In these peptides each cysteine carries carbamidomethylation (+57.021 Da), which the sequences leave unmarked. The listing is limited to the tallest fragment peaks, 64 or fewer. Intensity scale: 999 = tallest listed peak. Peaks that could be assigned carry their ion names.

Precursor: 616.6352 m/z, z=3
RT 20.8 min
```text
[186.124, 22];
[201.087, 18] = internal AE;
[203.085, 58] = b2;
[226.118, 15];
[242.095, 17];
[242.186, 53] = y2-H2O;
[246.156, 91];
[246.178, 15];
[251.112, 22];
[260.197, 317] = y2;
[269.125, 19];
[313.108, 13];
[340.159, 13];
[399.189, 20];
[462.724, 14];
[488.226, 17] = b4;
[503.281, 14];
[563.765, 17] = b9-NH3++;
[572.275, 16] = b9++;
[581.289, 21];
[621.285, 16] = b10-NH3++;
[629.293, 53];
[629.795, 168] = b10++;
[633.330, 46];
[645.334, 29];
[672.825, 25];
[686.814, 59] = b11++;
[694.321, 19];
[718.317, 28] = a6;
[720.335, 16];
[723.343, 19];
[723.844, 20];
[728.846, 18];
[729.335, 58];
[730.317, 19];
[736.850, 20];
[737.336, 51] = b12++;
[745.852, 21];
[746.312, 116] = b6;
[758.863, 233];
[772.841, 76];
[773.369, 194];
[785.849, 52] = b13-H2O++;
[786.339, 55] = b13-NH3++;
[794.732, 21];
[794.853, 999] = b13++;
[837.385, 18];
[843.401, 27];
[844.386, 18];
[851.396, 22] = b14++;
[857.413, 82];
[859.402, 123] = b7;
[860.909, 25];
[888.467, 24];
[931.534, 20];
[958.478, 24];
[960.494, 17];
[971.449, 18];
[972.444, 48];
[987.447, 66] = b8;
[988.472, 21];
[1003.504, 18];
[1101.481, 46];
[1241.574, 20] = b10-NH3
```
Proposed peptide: MAEREELQRDNTDLK
Probability: 0.99
Molecular formula: C74H126N24O29S
Calculated monoisotopic mass: 1846.8843 Da
Precursor mass error: -0.3 ppm
Matched intensity: 59%
Bonds covered: 11 of 14
Protein's organism: Leishmania mexicana
Measured neutral mass: 1846.884 Da

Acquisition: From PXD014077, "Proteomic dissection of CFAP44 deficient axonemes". The sample under study is from Leishmania mexicana MHOM/GT/2001/U1103. The sample: strain: MHOM/GT/2001/U1103 Cas9 T7; material: flagellar skeletons (axonemes) of promastigotes; genotype: parental (Cas9 T7); extract: detergent- and salt-insoluble flagellar skeleton fraction. Protein cleavage by trypsin. How were the spectra acquired? On Q Exactive, using HCD.